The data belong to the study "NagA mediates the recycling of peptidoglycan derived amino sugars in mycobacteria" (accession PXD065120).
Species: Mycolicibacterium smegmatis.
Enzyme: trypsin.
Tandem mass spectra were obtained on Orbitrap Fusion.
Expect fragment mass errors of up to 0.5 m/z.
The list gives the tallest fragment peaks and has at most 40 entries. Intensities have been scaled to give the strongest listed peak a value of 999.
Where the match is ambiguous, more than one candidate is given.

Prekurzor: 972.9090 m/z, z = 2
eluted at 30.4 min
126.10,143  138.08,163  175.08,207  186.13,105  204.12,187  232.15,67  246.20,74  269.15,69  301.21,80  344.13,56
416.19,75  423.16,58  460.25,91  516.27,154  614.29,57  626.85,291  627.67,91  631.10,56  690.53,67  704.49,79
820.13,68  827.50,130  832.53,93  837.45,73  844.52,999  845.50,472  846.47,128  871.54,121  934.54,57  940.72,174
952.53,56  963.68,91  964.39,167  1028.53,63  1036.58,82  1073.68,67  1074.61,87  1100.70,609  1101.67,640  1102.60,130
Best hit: NATQYDHYDDFDRER (very likely)
Mods: none
Theoretical neutral mass: 1943.8034 Da
Error: +0.0 ppm
Matched intensity: 19%
Bonds covered: 6 of 14
Taxon: Mycolicibacterium smegmatis
Precursor neutral mass: 1943.803 Da
Order not shown by the fragments: N1-A2, T3-D6, H7-Y8, D10-D12, R13-E14
Peak labels:
y1: 175.08
b2: 186.13
b3-H2O: 269.15
y3: 460.25
y9(2+): 626.85
y5-H2O: 704.49
y6: 837.45
y13-H2O(2+): 871.54
y7-H2O: 934.54
y7: 952.53
prec-H2O(2+): 963.68